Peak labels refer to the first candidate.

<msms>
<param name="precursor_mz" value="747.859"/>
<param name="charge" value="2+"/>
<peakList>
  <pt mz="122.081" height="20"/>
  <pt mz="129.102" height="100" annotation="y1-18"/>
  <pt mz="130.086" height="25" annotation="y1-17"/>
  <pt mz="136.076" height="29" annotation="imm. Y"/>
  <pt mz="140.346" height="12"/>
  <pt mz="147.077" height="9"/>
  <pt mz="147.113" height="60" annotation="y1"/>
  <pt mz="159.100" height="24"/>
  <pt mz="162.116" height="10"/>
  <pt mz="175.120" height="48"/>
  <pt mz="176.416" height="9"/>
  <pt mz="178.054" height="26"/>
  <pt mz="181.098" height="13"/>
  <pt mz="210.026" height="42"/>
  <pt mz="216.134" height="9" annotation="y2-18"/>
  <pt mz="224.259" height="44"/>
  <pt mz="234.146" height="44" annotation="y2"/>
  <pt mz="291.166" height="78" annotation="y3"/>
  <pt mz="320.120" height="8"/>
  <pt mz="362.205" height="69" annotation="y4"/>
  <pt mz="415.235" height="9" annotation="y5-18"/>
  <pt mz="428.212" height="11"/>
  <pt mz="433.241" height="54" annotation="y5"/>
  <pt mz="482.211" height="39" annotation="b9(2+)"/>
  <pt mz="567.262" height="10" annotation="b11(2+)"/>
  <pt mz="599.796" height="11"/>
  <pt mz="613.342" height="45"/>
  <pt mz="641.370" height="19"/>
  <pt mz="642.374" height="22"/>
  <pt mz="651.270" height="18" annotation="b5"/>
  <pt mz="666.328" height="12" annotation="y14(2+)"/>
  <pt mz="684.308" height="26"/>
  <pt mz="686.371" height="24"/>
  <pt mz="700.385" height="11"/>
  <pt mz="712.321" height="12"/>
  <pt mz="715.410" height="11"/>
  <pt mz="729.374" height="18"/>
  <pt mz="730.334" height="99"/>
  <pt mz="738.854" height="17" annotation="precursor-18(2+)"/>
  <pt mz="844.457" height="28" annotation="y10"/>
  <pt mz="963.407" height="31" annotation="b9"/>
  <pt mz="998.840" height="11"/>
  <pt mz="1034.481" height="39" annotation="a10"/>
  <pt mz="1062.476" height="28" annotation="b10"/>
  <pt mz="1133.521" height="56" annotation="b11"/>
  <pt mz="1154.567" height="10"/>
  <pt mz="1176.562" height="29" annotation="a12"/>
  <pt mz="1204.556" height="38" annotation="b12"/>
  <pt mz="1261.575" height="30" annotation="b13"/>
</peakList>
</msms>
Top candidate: YC[Carbamidomethyl]GRNPSGAVAAGSK
Conf.: 99%
Other candidates: none
Mods: carbamidomethylation on C2; Elemental formula: C61H99N21O21S; Backbone bonds with an ion: 8 of 14; From protein: 2-oxoglutarate dehydrogenase, mitochondrial (KGD1, P20967); Position in protein: 982-996; Order not shown by the fragments: C2-N5, P6-A9

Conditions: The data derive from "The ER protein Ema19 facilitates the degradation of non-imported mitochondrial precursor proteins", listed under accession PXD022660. The study's record names Chlamydomonas reinhardtii and Saccharomyces cerevisiae. Recorded for this sample: material: cell lysate; medium: full medium with 2% glucose; extract: GFP-Trap co-immunoprecipitation, on-bead tryptic digest. The digesting enzyme was trypsin. MS/MS acquired on Q Exactive HF. Fragment m/z values are singly charged equivalents where a charge could be assigned, and as recorded otherwise.